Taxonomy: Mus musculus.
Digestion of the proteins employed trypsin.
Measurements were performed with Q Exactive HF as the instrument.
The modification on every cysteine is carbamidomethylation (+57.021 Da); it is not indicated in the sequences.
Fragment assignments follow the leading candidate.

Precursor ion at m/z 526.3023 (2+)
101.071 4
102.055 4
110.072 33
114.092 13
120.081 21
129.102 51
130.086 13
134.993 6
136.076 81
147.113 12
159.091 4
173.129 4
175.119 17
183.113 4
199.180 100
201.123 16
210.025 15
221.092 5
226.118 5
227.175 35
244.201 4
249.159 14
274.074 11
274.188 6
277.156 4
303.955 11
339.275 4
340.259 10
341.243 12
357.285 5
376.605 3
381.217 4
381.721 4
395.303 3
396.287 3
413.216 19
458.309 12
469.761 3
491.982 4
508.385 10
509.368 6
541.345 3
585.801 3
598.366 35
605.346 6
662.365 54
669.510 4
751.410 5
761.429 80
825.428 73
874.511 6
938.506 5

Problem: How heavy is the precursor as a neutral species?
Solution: From (m/z − 1.00728) × 2 we get 1050.590 Da.

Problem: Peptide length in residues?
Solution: It has 9 residues.

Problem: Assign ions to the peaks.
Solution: 175.119: y_1; 274.188: y_2; 458.309: y_4; 605.346: y_5; 662.365: y_6; 825.428: y_7; 413.216: y_7 2+; 938.506: y_8; 469.761: y_8 2+; 227.175: b_2; 541.345: y_5-CH4SO; 598.366: y_6-CH4SO; 761.429: y_7-CH4SO; 381.217: y_7-CH4SO 2+; 874.511: y_8-CH4SO; 199.180: a_2; 221.092: int. YG; 249.159: int. LY-CO; 277.156: int. LY; 136.076: Y immonium

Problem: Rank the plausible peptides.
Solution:
1. LLYGM[+15.9949]ALVR (prob. 99%)